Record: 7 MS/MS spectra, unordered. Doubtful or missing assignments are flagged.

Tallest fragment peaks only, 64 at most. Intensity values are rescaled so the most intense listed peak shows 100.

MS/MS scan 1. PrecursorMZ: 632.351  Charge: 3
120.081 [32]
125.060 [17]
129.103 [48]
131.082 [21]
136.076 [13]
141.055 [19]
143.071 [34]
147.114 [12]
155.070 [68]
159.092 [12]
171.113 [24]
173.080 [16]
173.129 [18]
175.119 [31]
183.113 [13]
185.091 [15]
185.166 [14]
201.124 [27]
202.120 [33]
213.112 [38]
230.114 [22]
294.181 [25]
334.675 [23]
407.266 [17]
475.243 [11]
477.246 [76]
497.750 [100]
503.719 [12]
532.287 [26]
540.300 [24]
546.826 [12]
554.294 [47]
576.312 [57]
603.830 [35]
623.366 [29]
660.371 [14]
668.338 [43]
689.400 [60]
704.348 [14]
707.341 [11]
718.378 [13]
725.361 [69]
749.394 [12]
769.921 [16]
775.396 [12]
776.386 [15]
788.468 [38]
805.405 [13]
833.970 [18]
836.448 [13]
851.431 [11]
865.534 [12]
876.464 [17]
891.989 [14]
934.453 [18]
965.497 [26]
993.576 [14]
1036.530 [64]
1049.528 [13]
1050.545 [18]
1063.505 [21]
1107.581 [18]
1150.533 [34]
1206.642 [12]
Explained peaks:
175.119 → y1+
201.124 → a2+
477.246 → y5+
497.750 → b8++
554.294 → b9++
576.312 → y6+
603.830 → b10++
660.371 → b11++
689.400 → y7+
769.921 → y14++
788.468 → y8+
833.970 → y15++
1107.581 → b9+
1206.642 → b10+
Candidate peptides:
1. LDKSQIH(cam)DIVLVGGSTR, 0.55
2. LDKSQIHD(cam)IVLVGGSTR, 0.10
Same sequence; the site is what is uncertain.

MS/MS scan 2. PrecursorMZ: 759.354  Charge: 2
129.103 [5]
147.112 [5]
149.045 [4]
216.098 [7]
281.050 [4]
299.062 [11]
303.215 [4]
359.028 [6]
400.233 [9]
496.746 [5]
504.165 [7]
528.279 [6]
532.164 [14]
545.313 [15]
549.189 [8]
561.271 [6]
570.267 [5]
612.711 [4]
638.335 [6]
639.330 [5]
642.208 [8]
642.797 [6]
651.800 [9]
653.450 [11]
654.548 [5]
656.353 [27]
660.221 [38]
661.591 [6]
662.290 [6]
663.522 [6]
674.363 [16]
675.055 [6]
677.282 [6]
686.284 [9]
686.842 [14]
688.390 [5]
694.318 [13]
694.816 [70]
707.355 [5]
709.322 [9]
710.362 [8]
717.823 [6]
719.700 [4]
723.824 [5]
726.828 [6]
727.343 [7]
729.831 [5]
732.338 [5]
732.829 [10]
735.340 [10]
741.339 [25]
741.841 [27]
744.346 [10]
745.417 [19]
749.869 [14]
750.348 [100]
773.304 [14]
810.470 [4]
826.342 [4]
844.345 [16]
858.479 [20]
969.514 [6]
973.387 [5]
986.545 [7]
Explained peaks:
129.103 → y1-H2O+
147.112 → y1+
216.098 → b2+
303.215 → y2+
400.233 → y3-NH3+
504.165 → a4+
528.279 → y4-NH3+
532.164 → b4+
545.313 → y4+
561.271 → y9-H2O++
570.267 → y9++
642.208 → b5-H2O+
642.797 → y10-H2O++
651.800 → y10++
656.353 → y5-H2O+
660.221 → b5+
674.363 → y5+
677.282 → b11-H2O++
750.348 → prec-H2O++
773.304 → b6+
826.342 → b7-H2O+
844.345 → b7+
858.479 → y7+
969.514 → y8-NH3+
973.387 → b8+
986.545 → y8+
Candidate peptides:
1. SQYEQLAEQNRK and an aluminium ion in place of three protons (+23.958 Da), position not fixed by the fragments, 0.90
Protein match: Keratin, type I cytoskeletal 10 (KRT10, P13645)

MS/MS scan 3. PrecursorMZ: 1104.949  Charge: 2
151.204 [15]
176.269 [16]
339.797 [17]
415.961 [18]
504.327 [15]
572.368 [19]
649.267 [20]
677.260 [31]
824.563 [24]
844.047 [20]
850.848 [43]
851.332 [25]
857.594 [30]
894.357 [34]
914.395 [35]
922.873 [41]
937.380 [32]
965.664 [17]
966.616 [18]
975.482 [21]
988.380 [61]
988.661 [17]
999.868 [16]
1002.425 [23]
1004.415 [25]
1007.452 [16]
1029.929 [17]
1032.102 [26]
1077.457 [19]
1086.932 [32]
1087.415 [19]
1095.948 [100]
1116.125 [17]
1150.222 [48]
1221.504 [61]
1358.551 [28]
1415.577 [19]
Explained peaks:
850.848 → y20++
851.332 → b12+
894.357 → y21++
914.395 → y10+
922.873 → y22++
988.380 → b13+
1004.415 → y23++
1077.457 → y11+
1095.948 → prec-H2O++
1221.504 → y13+
1358.551 → y14+
1415.577 → y15+
Candidate peptides:
1. GGSYGSGGGGGGHGSYGSGSSSGGYR, 0.90
Explained intensity: 48%; Protein match: Keratin, type II cytoskeletal 1 (KRT1, P04264); Stretches of unproven order: G1-S3, G14-S15, G17-R26

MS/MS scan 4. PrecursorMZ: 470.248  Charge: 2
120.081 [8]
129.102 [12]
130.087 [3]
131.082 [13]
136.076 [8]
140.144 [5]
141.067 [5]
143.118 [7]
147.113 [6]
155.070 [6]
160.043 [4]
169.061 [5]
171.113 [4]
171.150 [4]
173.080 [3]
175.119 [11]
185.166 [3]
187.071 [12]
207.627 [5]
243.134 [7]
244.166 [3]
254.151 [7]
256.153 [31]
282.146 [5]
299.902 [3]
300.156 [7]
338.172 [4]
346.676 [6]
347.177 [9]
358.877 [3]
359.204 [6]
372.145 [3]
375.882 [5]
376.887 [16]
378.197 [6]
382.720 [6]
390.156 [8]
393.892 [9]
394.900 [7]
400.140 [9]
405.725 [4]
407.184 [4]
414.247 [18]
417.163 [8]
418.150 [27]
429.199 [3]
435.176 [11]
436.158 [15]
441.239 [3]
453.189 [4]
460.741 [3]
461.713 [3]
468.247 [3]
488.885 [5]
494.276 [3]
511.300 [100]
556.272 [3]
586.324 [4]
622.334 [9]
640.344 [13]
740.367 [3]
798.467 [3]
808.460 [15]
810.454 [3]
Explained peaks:
143.118 → int. GL-CO
169.061 → b2-H2O+
171.113 → int. GL
175.119 → y1+
187.071 → b2+
207.627 → y4++
243.134 → int. LE
256.153 → y5++
282.146 → b3-H2O+
300.156 → b3+
405.725 → y8++
414.247 → y4+
429.199 → b4+
494.276 → y5-NH3+
511.300 → y5+
622.334 → y6-H2O+
640.344 → y6+
810.454 → y8+
Candidate peptides:
1. EGLEPPAAR, 0.99
Explained intensity: 45%; Protein match: Cyclic GMP-AMP synthase (CGAS, Q8N884); Stretches of unproven order: P6-A8

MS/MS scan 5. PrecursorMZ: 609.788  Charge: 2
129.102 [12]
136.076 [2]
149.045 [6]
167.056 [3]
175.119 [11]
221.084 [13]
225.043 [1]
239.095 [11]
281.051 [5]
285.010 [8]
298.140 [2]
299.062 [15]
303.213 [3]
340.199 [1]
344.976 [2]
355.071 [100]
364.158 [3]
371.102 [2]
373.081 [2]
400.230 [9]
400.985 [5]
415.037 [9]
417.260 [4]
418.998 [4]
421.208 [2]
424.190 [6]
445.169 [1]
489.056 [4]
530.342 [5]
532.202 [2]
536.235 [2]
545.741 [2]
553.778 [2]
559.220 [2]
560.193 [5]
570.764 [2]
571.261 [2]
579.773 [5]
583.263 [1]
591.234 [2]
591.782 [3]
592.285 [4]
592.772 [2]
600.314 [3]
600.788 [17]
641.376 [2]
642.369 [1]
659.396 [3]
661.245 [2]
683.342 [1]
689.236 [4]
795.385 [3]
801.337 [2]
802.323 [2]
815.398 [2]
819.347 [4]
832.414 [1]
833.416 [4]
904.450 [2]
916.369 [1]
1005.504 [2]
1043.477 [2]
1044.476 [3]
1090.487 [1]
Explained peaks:
136.076 → imm(Y)
175.119 → y1+
303.213 → y2+
400.230 → y3-NH3+
417.260 → y3+
421.208 → b3+
530.342 → y4+
532.202 → a4+
545.741 → y8++
560.193 → b4+
600.788 → prec-H2O++
641.376 → y5-H2O+
642.369 → y5-NH3+
659.396 → y5+
661.245 → a5+
689.236 → b5+
802.323 → b6+
916.369 → b7+
1044.476 → b8+
1090.487 → y8+
Candidate peptides:
1. KYEDEINKR with an aluminium ion in place of three protons (+23.958 Da); the site is not settled, 0.90

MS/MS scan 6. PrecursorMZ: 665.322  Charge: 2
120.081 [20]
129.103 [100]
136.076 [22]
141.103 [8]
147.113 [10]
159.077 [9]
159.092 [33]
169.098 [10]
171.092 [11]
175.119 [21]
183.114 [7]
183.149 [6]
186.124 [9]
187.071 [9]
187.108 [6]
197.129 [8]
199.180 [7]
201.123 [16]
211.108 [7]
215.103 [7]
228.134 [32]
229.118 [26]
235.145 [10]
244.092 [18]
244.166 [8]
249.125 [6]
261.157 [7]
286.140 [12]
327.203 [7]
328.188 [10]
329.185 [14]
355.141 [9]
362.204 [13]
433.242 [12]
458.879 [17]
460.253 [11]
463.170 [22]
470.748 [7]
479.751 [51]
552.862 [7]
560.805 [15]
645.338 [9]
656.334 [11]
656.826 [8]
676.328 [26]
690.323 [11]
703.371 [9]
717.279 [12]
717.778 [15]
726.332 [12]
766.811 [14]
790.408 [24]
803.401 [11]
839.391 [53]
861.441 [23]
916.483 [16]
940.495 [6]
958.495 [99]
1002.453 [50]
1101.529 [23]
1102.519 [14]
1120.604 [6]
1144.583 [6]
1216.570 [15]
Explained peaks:
129.103 → y1-H2O+
136.076 → imm(Y)
147.113 → y1+
186.124 → y2-H2O+
187.108 → y2-NH3+
201.123 → a2+
211.108 → b2-H2O+
229.118 → b2+
261.157 → y3+
328.188 → b3+
362.204 → y4+
433.242 → y5+
676.328 → y7+
839.391 → y8+
1002.453 → y9+
1101.529 → y10+
Candidate peptides:
1. IN(deam)VYYNEATGGK, 0.75
2. INVYYNEATGGK with an M+1 precursor, 0.15
Deamidation and a 13C precursor both add about 1 Da.
Protein match: Tubulin beta-4B chain (TUBB4B, P68371)

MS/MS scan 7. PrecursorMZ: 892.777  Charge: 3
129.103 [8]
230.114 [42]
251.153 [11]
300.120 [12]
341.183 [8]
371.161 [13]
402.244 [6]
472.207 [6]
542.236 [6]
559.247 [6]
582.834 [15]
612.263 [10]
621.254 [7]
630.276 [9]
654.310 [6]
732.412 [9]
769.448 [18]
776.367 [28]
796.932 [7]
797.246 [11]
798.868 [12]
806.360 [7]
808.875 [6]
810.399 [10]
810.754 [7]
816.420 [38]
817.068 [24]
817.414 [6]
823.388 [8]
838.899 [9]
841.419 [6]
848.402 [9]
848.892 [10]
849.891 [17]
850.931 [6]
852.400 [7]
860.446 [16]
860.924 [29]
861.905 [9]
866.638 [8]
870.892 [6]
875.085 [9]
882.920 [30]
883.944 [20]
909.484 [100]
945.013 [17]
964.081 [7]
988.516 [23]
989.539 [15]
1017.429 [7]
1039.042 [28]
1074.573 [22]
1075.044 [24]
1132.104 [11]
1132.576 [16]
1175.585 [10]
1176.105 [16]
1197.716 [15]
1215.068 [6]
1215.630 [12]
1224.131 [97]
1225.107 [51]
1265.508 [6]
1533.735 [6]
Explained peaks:
230.114 → b2+
300.120 → int. PSD
371.161 → int. PSDA
472.207 → int. PSDAT
582.834 → y11++
732.412 → y14++
796.932 → y15++
816.420 → y25+++
909.484 → y18++
945.013 → y19++
988.516 → y20++
1039.042 → y21++
1074.573 → y22++
1132.104 → y23++
1175.585 → y24++
1215.630 → y25-NH3++
1224.131 → y25++
Candidate peptides:
1. TQPSDATSAPGAEGLEPPAAREPALSR, 0.90
Explained intensity: 45%; Protein match: Cyclic GMP-AMP synthase (CGAS, Q8N884); Stretches of unproven order: T1-Q2, P10-A12, G14-E16, P17-R27

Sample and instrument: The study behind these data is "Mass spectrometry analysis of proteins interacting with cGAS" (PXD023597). This sample is of Homo sapiens origin. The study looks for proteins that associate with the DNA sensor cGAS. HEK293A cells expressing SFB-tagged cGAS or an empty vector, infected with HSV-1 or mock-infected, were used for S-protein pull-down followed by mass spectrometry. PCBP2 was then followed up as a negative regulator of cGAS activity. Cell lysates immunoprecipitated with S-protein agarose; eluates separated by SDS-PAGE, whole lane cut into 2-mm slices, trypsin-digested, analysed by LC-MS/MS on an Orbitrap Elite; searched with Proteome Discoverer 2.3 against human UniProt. Conditions of this sample: strain: HEK293A; material: cell lysate immunoprecipitate; extract: S-protein agarose pull-down, SDS-PAGE gel slices, trypsin digest. Enzyme used for proteolysis: trypsin. Run on LTQ Orbitrap Elite, fragmented with HCD.